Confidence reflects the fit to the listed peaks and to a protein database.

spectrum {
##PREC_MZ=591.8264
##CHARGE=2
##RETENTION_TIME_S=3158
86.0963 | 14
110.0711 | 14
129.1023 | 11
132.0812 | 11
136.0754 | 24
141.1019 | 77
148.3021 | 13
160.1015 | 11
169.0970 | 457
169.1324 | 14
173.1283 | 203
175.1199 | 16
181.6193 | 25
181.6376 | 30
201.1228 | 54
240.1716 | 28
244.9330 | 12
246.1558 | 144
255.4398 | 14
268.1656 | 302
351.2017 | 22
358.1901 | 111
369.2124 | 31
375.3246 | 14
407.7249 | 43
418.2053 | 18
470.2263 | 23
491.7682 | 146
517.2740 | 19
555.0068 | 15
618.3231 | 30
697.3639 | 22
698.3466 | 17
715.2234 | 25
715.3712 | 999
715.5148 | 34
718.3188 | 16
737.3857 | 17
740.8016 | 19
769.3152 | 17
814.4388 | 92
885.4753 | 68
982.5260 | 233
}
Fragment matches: 175.1199 y1 +R, 246.1558 y2 +A, 418.2053 y4 +GD, 517.2740 y5 +V, 618.3231 y6 +T, 715.3712 y7 +P, 358.1901 y7(2+), 814.4388 y8 +V, 407.7249 y8(2+), 885.4753 y9 +A, 982.5260 y10 +P, 491.7682 y10(2+), 201.1228 b2 +TV, 369.2124 b4 +PA, 697.3639 y7-H2O, 698.3466 y7-NH3, 351.2017 b4-H2O, 173.1283 a2, 141.1019 int. PA-CO, 169.0970 int. PA, 268.1656 int. VPA, 470.2263 int. PTVGD
Top hit: TVPAVPTVGDAR
Confidence in the match: very strong, 99%
Not ruled out: none
Modifications: none | Chemical formula: C51H87N15O17 | Precursor error: -1.8 ppm | Cleavages seen: 9 of 11 | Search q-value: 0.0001 | Observed mass: 1181.638 Da | Peptide ends: one end was not made by the enzyme | Residues the ladder does not order: T1-V2, G9-D10

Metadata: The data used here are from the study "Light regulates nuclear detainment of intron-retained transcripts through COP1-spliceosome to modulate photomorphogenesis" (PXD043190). Taxon: Arabidopsis thaliana. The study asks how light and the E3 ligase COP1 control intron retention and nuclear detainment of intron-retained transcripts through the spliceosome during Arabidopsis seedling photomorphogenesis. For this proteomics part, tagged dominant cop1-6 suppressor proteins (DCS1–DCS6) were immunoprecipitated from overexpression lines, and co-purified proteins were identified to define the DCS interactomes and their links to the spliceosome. Recorded for this sample: genotype: DCS1 overexpression (YFP tag); treatment: immunoprecipitation bait DCS1 (YFP tag). Enzyme: trypsin. The spectra come from Orbitrap Fusion, and fragmentation was by HCD.